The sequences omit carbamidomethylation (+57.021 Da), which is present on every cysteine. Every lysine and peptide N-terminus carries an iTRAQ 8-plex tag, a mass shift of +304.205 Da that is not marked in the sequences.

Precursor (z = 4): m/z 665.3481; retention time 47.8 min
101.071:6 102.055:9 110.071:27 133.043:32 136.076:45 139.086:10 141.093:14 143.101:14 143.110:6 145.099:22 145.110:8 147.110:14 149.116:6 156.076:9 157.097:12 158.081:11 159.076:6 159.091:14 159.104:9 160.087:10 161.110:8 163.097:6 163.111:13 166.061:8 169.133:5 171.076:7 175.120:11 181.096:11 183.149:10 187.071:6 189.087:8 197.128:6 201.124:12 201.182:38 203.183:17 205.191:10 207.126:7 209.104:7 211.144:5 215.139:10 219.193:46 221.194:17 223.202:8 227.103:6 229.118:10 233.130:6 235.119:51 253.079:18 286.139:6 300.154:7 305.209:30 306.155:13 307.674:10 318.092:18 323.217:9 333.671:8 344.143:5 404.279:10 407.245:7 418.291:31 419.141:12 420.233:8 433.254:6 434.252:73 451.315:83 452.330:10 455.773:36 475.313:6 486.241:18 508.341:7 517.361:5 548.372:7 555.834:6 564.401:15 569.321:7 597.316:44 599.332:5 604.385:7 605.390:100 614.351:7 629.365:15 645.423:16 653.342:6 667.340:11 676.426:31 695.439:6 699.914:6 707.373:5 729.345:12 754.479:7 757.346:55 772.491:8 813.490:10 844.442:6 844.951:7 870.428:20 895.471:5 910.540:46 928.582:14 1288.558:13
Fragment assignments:
* 451.315 = y1
* 508.341 = y2
* 605.390 = y3
* 676.426 = y4
* 813.490 = y5
* 407.245 = y5^2
* 910.540 = y6
* 455.773 = y6^2
* 555.834 = y8^2
* 629.365 = y9^2
* 844.442 = y13^2
* 434.252 = b1
* 597.316 = b2
* 757.346 = b3
* 870.428 = b4
* 1288.558 = b8
* 569.321 = a2
* 729.345 = a3
* 171.076 = int. TS-H2O
* 183.149 = int. LP-CO
* 189.087 = int. TS
* 197.128 = int. IT-H2O
* 201.124 = int. SL
* 209.104 = int. HA
* 211.144 = int. LP
* 215.139 = int. IT
* 229.118 = int. DI
* 235.119 = int. PH
* 306.155 = int. PHA
* 318.092 = int. SDD
* 344.143 = int. DDI
* 419.141 = int. TSDD
* 102.055 = E immonium
* 110.071 = H immonium
* 133.043 = C(cam) immonium
* 136.076 = Y immonium
* 305.209 = cleaved tag
* 844.951 = y13^2 isotope
Assignment: EYCITSDDIFSLPHAPGK
Certainty: 99%
Modifications: only the fixed ones | Molecular formula: C105[13C]14H184N28[15N]2O36S | Matched intensity: 57% | Bonds covered: 14 of 17 | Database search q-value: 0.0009 | Species: Penaeus vannamei | Order not shown by the fragments: S6-D8, S11-L12

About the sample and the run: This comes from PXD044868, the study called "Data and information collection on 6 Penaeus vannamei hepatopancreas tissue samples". The analysed material came from Penaeus vannamei. Sample conditions: material: hepatopancreas; treatment: white spot syndrome virus infection; time: 12 h post infection. Proteins were proteolysed with trypsin. The experiment used Q Exactive HF as its mass spectrometer.